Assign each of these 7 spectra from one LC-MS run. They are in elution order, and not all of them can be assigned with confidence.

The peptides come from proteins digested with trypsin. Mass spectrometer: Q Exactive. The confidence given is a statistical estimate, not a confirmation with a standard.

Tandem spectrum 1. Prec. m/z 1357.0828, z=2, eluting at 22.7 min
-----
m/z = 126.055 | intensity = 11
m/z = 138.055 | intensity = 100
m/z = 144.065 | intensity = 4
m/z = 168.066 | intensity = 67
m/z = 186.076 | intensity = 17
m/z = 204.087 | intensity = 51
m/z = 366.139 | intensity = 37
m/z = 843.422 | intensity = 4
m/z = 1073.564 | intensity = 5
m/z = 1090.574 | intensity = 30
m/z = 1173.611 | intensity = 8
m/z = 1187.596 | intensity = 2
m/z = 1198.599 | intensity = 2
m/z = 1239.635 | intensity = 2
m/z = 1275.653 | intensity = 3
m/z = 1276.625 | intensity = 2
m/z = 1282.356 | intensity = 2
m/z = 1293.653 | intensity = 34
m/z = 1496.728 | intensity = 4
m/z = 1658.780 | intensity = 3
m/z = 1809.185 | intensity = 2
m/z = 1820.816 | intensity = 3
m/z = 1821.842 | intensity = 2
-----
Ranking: none found

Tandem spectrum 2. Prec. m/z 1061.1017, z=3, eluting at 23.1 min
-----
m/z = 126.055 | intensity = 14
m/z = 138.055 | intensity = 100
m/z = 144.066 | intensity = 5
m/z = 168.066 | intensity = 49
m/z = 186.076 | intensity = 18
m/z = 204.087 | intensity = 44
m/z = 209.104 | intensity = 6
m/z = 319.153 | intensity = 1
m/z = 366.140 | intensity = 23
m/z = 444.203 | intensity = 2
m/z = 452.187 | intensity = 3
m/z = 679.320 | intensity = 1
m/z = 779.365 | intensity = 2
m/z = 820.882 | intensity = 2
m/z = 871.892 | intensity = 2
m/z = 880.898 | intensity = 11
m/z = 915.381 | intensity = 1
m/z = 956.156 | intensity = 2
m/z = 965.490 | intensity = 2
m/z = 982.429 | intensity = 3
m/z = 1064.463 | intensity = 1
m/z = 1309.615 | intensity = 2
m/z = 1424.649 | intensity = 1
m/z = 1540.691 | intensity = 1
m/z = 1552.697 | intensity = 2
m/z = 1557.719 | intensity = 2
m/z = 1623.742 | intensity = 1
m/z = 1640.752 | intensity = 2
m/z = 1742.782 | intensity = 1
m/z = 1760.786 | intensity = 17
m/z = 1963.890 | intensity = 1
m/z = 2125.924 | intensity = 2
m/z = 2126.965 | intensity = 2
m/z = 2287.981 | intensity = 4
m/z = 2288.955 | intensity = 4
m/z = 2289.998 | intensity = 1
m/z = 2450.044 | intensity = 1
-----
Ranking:
1. HAQDAGVVC[Carbamidomethyl]TN[Glycan:HexNAc4Hex5]ETR isolated at M+1, 90%
PTMs: carbamidomethylation on C9 and an N-glycan of composition HexNAc4Hex5 on N11 | Bonds covered: 3 of 13
Peak labels: b2 at 209.104, b4 at 452.187, b7 at 679.320, b3-H2O at 319.153, ox HexNAc fragment at 138.055, ox HexNAc fragment at 144.066, ox HexNAc-2H2O at 168.066, ox HexNAc-H2O at 186.076, ox HexNAc at 204.087, ox HexHexNAc at 366.140, Y0(2+) at 779.365, Y1(2+) at 880.898, Y2(2+) at 982.429, Y0 at 1557.719, Y1 at 1760.786, Y2 at 1963.890, Y3 at 2125.924, Y4 at 2287.981, Y5 at 2450.044

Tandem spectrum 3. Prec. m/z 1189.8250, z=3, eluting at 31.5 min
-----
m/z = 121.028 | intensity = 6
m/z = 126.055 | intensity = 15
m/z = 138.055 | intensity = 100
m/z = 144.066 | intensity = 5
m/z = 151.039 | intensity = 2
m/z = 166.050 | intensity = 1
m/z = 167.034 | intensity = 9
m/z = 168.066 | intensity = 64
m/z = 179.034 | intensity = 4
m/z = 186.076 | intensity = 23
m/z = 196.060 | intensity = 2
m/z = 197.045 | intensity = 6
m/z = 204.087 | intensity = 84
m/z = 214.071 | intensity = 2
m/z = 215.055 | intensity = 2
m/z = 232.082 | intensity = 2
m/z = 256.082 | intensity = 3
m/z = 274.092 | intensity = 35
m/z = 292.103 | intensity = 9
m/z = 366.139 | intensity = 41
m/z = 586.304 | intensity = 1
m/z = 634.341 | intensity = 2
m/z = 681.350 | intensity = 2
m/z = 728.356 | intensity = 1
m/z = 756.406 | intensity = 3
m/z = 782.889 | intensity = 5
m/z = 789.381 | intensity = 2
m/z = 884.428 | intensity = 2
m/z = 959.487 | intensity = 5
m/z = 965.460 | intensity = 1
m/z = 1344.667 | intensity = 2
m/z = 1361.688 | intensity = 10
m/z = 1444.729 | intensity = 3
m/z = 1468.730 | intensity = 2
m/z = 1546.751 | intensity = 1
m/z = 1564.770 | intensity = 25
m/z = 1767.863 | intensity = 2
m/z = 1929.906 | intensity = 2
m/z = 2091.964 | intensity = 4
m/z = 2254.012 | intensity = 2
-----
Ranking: not identified

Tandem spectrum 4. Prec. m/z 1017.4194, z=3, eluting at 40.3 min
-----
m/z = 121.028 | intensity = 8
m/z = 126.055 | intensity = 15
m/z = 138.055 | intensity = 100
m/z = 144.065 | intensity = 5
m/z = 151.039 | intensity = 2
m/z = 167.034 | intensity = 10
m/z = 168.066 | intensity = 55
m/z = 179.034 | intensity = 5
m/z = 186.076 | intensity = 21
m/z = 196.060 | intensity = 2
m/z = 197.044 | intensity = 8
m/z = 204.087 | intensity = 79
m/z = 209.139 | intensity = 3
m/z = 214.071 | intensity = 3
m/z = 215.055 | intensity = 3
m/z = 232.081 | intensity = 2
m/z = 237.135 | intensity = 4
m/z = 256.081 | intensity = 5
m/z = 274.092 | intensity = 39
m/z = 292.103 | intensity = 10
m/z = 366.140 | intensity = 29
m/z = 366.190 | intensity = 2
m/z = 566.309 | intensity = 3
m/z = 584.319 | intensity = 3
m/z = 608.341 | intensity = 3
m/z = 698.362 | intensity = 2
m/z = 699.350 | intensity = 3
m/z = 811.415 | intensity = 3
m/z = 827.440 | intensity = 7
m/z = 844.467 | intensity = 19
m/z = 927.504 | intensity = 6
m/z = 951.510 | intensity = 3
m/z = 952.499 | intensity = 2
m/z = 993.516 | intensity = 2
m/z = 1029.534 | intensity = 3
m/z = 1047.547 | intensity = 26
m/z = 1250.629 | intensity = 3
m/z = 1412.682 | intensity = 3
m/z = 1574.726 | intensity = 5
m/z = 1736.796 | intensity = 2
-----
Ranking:
1. HVFSLN[Glycan:HexNAc4Hex5NeuAc2]K isolated at M+1, 90%
PTMs: an N-glycan of composition HexNAc4Hex5NeuAc2 on N6 | Bonds covered: 3 of 6
Peak labels: y5 at 608.341, b2 at 237.135, b5 at 584.319, b6 at 698.362, b3-H2O at 366.190, b5-H2O at 566.309, a2 at 209.139, ox HexNAc fragment at 138.055, ox HexNAc fragment at 144.065, ox HexNAc-2H2O at 168.066, ox HexNAc-H2O at 186.076, ox HexNAc at 204.087, ox NeuAc-H2O at 274.092, ox NeuAc at 292.103, ox HexHexNAc at 366.140, Y0 at 844.467, Y1 at 1047.547, Y2 at 1250.629, Y3 at 1412.682, Y4 at 1574.726, Y5 at 1736.796

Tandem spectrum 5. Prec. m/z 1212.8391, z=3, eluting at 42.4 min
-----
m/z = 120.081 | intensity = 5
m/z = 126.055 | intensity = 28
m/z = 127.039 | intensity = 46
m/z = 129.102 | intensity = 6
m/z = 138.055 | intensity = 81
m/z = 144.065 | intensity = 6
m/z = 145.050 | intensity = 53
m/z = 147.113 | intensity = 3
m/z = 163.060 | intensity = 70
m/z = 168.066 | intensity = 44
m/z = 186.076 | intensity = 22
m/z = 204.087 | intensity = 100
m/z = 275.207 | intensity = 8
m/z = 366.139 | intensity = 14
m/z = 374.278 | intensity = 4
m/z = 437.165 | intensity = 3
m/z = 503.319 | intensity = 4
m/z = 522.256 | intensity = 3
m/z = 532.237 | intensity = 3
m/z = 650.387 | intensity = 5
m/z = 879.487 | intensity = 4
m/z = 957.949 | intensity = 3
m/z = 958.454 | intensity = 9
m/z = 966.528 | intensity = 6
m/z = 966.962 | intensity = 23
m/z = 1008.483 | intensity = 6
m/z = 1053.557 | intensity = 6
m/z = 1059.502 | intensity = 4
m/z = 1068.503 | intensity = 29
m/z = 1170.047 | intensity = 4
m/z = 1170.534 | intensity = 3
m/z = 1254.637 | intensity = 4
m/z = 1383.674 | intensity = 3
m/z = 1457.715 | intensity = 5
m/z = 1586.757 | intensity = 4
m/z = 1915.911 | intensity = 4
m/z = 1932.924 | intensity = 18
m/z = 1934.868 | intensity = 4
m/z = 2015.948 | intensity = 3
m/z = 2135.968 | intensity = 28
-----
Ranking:
1. FSDSLESN[Glycan:HexNAc2Hex8]SSTQFEVKK isolated at M+1, 90%
PTMs: an N-glycan of composition HexNAc2Hex8 on N8 | Bonds covered: 11 of 16
Peak labels: y1 at 147.113, y2 at 275.207, y3 at 374.278, y4 at 503.319, y5 at 650.387, y7 at 879.487, y8 at 966.528, y9 at 1053.557, y11 at 1254.637, y12 at 1383.674, b4 at 437.165, y1-H2O at 129.102, b5-H2O at 532.237, ox HexNAc fragment at 138.055, ox HexNAc fragment at 144.065, ox HexNAc-2H2O at 168.066, ox HexNAc-H2O at 186.076, ox HexNAc at 204.087, ox HexHexNAc at 366.139, Y0(2+) at 966.962, Y1(2+) at 1068.503, Y2(2+) at 1170.047, Y0 at 1932.924, F immonium at 120.081

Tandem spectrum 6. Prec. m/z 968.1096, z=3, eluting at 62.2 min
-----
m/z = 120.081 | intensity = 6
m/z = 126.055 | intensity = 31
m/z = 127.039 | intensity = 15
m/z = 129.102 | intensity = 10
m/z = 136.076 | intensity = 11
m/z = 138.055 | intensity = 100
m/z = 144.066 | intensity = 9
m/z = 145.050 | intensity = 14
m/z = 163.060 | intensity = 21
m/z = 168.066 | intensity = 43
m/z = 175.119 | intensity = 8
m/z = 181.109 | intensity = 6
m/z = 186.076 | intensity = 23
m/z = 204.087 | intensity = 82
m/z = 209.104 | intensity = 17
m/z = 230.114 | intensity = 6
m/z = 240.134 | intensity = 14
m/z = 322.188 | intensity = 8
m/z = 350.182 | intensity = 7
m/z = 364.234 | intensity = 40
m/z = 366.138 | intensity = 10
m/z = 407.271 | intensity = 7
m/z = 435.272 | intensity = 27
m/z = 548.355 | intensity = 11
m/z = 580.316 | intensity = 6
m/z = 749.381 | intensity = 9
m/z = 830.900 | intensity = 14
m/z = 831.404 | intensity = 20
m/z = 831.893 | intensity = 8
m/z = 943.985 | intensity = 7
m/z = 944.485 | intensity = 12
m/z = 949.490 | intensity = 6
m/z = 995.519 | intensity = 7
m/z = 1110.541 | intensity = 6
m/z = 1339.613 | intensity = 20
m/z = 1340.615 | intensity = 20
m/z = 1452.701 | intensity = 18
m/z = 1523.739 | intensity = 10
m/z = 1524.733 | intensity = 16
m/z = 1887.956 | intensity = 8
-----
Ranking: unassigned

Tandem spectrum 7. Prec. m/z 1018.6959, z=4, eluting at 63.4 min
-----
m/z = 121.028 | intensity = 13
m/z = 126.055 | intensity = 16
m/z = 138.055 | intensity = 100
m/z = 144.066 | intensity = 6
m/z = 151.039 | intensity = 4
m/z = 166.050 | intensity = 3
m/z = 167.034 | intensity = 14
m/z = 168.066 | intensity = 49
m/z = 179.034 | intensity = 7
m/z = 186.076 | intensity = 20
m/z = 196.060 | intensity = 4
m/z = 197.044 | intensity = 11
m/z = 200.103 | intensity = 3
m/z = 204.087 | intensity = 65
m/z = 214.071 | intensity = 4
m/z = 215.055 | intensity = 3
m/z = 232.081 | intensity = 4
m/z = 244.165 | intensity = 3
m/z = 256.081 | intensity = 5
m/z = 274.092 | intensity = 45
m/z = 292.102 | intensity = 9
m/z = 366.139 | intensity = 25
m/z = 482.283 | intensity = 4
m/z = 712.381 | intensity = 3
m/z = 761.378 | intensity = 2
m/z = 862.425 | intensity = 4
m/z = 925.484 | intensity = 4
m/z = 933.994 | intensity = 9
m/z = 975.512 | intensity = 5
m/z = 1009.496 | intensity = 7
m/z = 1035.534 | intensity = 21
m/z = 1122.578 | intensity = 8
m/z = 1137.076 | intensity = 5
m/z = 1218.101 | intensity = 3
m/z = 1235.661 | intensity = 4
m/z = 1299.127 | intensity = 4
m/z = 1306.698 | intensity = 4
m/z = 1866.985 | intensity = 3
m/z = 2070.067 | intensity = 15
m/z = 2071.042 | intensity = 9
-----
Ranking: unidentified